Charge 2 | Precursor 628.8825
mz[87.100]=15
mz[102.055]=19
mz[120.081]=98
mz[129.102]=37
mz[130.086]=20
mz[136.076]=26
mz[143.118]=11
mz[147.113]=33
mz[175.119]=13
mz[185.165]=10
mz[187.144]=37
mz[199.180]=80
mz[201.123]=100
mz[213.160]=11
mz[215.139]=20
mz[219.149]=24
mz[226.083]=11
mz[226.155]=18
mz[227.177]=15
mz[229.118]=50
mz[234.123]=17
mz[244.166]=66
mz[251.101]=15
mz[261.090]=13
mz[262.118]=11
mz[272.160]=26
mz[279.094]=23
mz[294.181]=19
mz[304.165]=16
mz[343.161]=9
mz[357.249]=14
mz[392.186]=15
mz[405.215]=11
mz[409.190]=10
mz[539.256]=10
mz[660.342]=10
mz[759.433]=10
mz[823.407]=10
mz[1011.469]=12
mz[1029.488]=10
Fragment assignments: y1 = 147.113, y8 = 759.433, b2 = 215.139, b3 = 272.160, y1-H2O = 129.102, y1-NH3 = 130.086, a2 = 187.144, a3 = 244.166
Suggested sequence: TLGILGLGSIGQK, strong
Modifications: none; Calculated mass: 1255.7500 Da; Precursor error: +0.4 ppm; Explained intensity: 26%; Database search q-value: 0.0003

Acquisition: Digestion was done with trypsin. How were the spectra acquired? On Q Exactive, using HCD.